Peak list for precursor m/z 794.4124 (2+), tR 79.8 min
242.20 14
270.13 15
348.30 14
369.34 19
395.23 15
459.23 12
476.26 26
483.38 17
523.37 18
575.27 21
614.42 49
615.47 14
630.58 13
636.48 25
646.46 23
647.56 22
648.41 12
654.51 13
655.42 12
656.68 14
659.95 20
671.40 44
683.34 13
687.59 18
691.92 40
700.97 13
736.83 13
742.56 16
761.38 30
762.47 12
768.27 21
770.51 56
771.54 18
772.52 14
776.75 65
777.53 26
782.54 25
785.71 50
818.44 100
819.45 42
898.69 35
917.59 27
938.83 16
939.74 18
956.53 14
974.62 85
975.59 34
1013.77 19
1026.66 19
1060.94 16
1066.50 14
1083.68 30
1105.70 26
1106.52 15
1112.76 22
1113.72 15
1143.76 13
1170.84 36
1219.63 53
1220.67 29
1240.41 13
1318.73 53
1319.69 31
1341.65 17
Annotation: 348.30 is y3, 476.26 is y4, 575.27 is y5, 646.46 is y6, 761.38 is y7, 818.44 is y8, 917.59 is y9, 974.62 is y10, 1105.70 is y11, 1219.63 is y12, 1318.73 is y13, 659.95 is y13++, 270.13 is b2, 369.34 is b3, 483.38 is b4, 614.42 is b5, 671.40 is b6, 770.51 is b7, 1112.76 is b11, 956.53 is y10-H2O, 242.20 is a2, 459.23 is y9++ or y4-NH3, 785.71 is prec-H2O++, 615.47 is b5 13C, 762.47 is y7 13C, 771.54 is b7 13C, 819.45 is y8 13C, 975.59 is y10 13C, 1106.52 is y11 13C, 1113.72 is b11 13C, 1220.67 is y12 13C, 1319.69 is y13 13C
Potential peptides: {"[Carbamidomethyl]-IVVNMGVGDAVQNSK": "75%"}
Observed mass: 1586.810 Da

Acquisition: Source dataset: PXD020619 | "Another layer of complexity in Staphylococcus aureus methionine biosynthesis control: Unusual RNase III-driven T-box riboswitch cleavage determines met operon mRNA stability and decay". Species sampled: Staphylococcus aureus subsp. aureus str. Newman. For digestion, trypsin was used. Frag. method: CID. The fragment scans are low resolution (about ±0.5 m/z).